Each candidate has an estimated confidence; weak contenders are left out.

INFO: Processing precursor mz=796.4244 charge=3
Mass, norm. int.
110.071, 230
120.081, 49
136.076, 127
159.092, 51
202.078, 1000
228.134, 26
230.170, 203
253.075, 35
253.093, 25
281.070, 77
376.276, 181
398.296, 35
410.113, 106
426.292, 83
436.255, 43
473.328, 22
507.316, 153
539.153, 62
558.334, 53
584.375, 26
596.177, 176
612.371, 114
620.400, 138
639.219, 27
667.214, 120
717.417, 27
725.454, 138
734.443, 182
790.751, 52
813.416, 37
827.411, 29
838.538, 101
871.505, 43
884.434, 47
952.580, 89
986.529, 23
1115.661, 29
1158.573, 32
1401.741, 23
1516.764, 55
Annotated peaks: y1+ at 376.276; y2+ at 507.316; y3+ at 620.400; y4+ at 734.443; y5+ at 871.505; y5++ at 436.255; y6+ at 986.529; y8+ at 1158.573; b2+ at 426.292; b3+ at 612.371; b4+ at 725.454; b5+ at 838.538; b6+ at 952.580; b10+ at 1401.741; b11+ at 1516.764; b12++ at 827.411; b13++ at 884.434; y4-NH3+ at 717.417; a2+ at 398.296; a3+ at 584.375; precursor-NH3+++ at 790.751; int. LN at 228.134; int. DH at 253.093; imm. H at 110.071; imm. Y at 136.076; imm. W at 159.092; intact tag at 230.170
Best match: [TMT6plex]-PVWLLNYNGDDHNLMK[TMT6plex] (99%)
Mods: a TMT 6/10/11-plex tag on the N-terminus and a TMT 6/10/11-plex tag on K16
Share of listed intensity explained: 56%
Observed mass: 2386.251 Da

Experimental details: Biological source: Chryseobacterium sp. P567. Recorded for this sample: strain: WX1; material: cells; time: 24 h; medium: doxycycline degradation medium. Cleaved with trypsin. Fragmentation by HCD; spectra measured on Orbitrap Exploris 480.